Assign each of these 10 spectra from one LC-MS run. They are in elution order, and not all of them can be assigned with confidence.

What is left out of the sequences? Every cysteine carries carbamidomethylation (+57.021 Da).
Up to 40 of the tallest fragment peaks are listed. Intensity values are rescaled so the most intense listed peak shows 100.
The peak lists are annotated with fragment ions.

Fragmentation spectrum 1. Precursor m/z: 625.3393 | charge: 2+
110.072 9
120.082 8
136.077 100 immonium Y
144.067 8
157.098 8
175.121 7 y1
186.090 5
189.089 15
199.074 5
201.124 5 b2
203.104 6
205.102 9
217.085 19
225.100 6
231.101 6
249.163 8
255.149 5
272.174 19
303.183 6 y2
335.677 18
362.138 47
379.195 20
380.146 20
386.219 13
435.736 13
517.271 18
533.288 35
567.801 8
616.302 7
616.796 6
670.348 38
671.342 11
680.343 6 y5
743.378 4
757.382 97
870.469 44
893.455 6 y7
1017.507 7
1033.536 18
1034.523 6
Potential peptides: {"LSGVNVVYDQR": "70%"}

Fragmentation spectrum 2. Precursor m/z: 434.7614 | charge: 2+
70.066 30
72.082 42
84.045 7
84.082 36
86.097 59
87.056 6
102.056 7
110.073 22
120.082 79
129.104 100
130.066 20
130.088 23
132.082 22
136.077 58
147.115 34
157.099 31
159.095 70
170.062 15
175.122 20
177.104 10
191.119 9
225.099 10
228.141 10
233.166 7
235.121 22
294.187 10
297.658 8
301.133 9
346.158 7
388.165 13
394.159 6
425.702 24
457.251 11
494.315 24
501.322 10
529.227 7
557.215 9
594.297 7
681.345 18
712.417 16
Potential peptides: unidentified

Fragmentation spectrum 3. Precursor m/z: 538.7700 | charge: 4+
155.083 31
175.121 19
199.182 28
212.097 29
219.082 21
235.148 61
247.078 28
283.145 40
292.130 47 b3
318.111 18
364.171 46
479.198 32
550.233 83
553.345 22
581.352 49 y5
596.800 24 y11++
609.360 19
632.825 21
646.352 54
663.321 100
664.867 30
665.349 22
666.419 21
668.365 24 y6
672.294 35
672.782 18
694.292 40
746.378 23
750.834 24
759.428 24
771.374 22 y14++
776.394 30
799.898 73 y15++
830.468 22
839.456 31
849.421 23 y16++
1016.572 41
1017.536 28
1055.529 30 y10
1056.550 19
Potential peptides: {"SGFYVGSYVHGAMQSPSLHK": "90%"}
Precursor error: +14.0 ppm | Bonds covered: 8 of 19 | From protein: Elongation factor Ts, mitochondrial (TSFM, P43897) | Residues: 209-228

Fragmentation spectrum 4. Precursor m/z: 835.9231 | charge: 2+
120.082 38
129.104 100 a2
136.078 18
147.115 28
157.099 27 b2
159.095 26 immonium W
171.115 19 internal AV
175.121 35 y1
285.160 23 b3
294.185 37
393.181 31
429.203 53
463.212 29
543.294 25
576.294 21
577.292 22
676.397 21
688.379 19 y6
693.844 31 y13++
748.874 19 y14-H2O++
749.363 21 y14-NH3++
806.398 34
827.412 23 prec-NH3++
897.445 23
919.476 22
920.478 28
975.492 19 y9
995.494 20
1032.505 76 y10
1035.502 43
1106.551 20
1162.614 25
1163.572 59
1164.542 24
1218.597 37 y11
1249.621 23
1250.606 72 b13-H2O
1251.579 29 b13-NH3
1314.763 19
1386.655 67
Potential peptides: {"GVQPAWGSAEAVDIDR": "90%"}
Precursor error: +15.3 ppm | Bonds covered: 7 of 15 | From protein: Mitochondrial-processing peptidase subunit alpha (PMPCA, Q10713) | Residues: 273-288

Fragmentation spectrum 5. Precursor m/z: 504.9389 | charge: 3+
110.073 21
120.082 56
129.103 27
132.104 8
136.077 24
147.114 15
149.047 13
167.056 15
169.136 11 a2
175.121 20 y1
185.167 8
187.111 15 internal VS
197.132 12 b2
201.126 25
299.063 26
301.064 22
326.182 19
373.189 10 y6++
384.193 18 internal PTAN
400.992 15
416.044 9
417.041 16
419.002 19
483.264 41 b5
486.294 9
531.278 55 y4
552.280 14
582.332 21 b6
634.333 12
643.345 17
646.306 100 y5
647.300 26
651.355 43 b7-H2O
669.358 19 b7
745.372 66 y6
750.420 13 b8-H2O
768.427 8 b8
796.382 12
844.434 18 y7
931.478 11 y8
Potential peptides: {"VPTANVSVVDLT(-18.01)CR": "85%"}
Precursor error: +12.1 ppm | Bonds covered: 8 of 13 | From protein: Glyceraldehyde-3-phosphate dehydrogenase (GAPDH, P04406) | Residues: 235-248

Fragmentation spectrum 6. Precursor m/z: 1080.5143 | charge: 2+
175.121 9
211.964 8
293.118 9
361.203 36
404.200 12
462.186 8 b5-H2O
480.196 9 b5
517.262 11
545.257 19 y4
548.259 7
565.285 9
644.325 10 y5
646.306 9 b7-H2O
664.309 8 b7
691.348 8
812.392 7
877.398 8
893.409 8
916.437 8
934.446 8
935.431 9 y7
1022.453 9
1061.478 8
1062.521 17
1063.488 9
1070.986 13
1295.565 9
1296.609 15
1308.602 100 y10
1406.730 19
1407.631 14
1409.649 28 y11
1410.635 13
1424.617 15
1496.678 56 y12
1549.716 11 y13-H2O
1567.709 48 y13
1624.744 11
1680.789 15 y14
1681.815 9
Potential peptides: {"FGGSMLASTPEFYQVCHTK": "90%"}
Precursor error: +15.0 ppm | Bonds covered: 8 of 18 | From protein: Actin-related protein 3 (ACTR3, P61158) | Residues: 379-397

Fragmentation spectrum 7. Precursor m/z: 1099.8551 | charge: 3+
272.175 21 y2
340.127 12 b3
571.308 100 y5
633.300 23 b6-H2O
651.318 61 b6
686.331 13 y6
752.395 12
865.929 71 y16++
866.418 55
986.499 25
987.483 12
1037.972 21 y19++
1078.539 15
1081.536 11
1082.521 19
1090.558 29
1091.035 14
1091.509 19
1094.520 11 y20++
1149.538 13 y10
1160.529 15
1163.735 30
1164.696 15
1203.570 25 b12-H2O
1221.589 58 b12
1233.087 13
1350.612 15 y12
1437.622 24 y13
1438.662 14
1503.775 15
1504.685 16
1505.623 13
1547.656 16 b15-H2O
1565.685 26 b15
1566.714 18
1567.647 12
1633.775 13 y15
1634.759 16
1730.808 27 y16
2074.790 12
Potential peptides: {"HSDPTLPGTDSLPCSPPVSNSYTQADPMAPR with an M+2 precursor": "90%"}
Bonds covered: 12 of 30 | From protein: Rho family-interacting cell polarization regulator 1 (RIPOR1, Q6ZS17) | Residues: 697-727

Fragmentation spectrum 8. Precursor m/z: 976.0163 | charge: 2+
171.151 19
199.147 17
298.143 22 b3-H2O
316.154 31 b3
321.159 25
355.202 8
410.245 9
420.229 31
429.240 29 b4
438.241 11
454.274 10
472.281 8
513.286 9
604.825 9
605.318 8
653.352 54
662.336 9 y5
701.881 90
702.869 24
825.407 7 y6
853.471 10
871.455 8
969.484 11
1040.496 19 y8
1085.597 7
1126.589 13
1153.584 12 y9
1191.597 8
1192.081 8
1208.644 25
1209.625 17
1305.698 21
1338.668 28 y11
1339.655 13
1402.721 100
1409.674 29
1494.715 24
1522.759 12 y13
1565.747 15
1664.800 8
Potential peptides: {"DSLLIAGQINTYCQNIK": "99%"}
Precursor error: +15.4 ppm | Bonds covered: 7 of 16 | From protein: Eukaryotic translation initiation factor 3 subunit H (EIF3H, O15372) | Residues: 315-331

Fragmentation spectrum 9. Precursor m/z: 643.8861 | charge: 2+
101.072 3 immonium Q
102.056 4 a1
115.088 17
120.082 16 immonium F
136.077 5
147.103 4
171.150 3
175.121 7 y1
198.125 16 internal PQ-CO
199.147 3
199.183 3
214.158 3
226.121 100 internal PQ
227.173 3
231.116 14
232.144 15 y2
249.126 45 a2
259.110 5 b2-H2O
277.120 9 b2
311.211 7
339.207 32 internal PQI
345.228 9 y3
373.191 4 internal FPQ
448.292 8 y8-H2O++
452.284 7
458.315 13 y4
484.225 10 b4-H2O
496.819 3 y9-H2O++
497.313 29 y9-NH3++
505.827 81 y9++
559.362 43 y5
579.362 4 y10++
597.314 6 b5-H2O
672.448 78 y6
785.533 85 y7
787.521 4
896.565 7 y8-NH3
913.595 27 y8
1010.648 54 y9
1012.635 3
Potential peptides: {"EFPQILTLIGR": "99%"}
Precursor error: +14.2 ppm | Bonds covered: 10 of 10 | From protein: Endoplasmic reticulum aminopeptidase 1 (ERAP1, Q9NZ08) | Residues: 831-841

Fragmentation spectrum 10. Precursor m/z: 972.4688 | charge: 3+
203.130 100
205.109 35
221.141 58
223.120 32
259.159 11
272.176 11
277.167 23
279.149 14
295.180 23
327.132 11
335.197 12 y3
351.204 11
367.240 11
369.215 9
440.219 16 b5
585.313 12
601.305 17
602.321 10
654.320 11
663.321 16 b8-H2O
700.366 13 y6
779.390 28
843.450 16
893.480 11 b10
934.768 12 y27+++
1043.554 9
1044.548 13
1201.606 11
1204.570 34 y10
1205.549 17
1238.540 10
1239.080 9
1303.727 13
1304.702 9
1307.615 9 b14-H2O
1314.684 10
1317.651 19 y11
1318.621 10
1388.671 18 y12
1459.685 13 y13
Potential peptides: {"LPGGN(+0.98)GPSVLSDETMAAICCALHEVTSK": "75%"}

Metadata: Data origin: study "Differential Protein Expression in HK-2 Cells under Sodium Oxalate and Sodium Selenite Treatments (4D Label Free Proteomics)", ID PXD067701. Species sampled: Homo sapiens. Recorded for this sample: strain: HK-2; material: cells. Proteins were subjected to digestion with trypsin. Tandem mass spectra were obtained on Q Exactive by means of HCD fragmentation.